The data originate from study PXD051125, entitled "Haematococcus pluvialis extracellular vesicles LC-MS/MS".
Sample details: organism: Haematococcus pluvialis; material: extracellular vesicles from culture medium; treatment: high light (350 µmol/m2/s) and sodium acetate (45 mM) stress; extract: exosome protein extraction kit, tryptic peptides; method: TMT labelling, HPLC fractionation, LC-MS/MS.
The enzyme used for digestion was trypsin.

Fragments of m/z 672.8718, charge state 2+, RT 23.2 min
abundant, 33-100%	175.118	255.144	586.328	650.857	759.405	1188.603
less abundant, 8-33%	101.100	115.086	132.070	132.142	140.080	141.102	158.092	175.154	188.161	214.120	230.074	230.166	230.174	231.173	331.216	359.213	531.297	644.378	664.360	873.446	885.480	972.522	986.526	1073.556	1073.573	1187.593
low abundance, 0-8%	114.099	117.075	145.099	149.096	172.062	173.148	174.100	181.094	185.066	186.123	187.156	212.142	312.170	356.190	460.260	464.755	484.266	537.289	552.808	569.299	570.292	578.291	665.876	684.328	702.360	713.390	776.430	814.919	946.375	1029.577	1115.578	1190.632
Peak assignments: 158.09 is y1-NH3, 175.12 is y1, 186.12 is NV-CO internal, 214.12 is NV internal, 255.14 is y2-NH3, 331.22 is a1, 356.19 is y3-NH3, 359.21 is b1, 460.26 is b2, 531.30 is b3, 569.30 is y5-NH3, 586.33 is y5, 644.38 is b4, 664.36 is precursor-NH3++, 684.33 is y6-NH3, 759.41 is b5, 873.45 is b6, 885.48 is y8, 972.52 is b7, 986.53 is y9, 1073.57 is b8
Possible identities:
  (tmt)-ETALDNVTPR 0.99
Mods: a TMT 6/10/11-plex tag on the N-terminus
Calculated mass: 1343.7248 Da
Mass error: +3.2 ppm
Share of listed intensity explained: 53%
Backbone bonds with an ion: 9 of 9
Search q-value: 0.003
Termini: one end was not made by the enzyme